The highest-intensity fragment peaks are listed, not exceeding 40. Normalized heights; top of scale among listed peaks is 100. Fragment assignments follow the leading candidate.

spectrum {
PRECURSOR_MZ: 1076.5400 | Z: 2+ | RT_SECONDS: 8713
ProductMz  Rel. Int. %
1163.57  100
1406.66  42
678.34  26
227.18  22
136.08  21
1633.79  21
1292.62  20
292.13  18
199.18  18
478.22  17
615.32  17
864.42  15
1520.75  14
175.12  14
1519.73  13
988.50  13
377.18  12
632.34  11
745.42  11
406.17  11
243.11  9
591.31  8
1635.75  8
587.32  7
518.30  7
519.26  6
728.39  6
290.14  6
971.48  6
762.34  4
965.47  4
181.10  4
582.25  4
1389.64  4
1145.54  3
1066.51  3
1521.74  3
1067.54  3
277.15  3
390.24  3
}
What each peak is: 175.12 y1+ +R, 290.14 y2+ +D, 377.18 y3+ +S, 478.22 y4+ +T, 591.31 y5+ +L, 678.34 y6+ +S, 864.42 y7+ +W, 965.47 y8+ +T, 1066.51 y9+ +T, 1163.57 y10+ +P, 1292.62 y11+ +E, 1406.66 y12+ +N, 1519.73 y13+ +L, 1633.79 y14+ +N, 227.18 b2+ +IL, 390.24 b3+ +Y, 518.30 b4+ +Q, 632.34 b5+ +N, 745.42 b6+ +L, 988.50 b8+ +NE, 1145.54 y10-H2O+, 1389.64 y12-NH3+, 615.32 b5-NH3+, 728.39 b6-NH3+, 971.48 b8-NH3+, 199.18 a2+, 1067.54 parent-NH3++, 243.11 internal-QN, 277.15 internal-LY, 292.13 internal-YQ, 406.17 internal-YQN, 519.26 internal-LYQN, 136.08 imm Y
Sequence: ILYQNLNEPTTWSLTSDR with an M+1 precursor
Confidence: probable
Lower-ranked matches: -
Modifications: none
Formula: C95H147N25O32
Calculated monoisotopic mass: 2150.0644 Da
Explained intensity: 92%
Order not shown by the fragments: none

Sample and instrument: The sample was prepared from Homo sapiens. Enzyme: trypsin. Fragmented by HCD.